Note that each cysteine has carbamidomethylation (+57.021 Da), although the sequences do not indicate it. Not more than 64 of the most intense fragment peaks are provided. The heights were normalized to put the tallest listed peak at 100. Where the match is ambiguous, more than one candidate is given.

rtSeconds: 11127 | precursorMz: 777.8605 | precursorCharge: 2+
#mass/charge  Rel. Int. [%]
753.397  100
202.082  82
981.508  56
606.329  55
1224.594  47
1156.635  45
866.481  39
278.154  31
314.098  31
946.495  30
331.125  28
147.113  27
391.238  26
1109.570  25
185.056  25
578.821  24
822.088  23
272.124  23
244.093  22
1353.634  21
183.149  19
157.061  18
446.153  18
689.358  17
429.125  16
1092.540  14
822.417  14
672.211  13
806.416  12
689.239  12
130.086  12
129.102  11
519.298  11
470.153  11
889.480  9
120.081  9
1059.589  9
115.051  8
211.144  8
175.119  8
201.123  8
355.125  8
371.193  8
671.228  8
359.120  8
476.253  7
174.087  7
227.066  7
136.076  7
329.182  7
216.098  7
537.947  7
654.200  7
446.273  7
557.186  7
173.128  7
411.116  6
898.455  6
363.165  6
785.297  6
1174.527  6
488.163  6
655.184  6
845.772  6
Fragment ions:
- 753.397: y6
- 202.082: b2
- 981.508: y8
- 606.329: y5
- 1224.594: y10
- 866.481: y7
- 278.154: y2
- 314.098: b3-NH3
- 331.125: b3
- 147.113: y1
- 391.238: y3
- 1109.570: y9
- 185.056: b2-NH3
- 244.093: int(NE)
- 1353.634: y11
- 446.153: b4
- 429.125: b4-NH3
- 1092.540: y9-NH3
- 672.211: b6-NH3
- 689.239: b6
- 130.086: y1-NH3
- 129.102: y1-H2O
- 519.298: y4
- 120.081: imm F
- 671.228: b6-H2O
- 359.120: int(NED)
- 476.253: int(IFSQ)
- 174.087: a2
- 329.182: int(SQL)
- 216.098: int(SQ)
- 557.186: b5-NH3
- 363.165: int(FSQ)
- 785.297: b7-NH3
- 488.163: int(EDQD)
Likeliest peptide: SNEDQDIFSQLMK, probability 0.99
Mods: none | Calculated monoisotopic mass: 1553.7032 Da | Explained intensity: 68% | Cleavages seen: 11 of 12 | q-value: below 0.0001 | Measured neutral mass: 1553.706 Da
Looks chimeric with: GDVVFDQEGQVPLGSINEAISR [z=3] - y1 175.119, b3 272.124, b4 371.193, y4 446.273, y6 689.358, y8 889.480, y9 946.495, y11 1156.635

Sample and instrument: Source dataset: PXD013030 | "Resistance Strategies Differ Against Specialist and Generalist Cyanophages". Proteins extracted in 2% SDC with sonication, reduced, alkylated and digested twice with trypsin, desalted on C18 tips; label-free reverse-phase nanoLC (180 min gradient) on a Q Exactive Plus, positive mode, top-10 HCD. Conditions of this sample: organism: Synechococcus; treatment: cyanophage infection. The protein sample was treated with trypsin for digestion. Acquired with HCD fragmentation.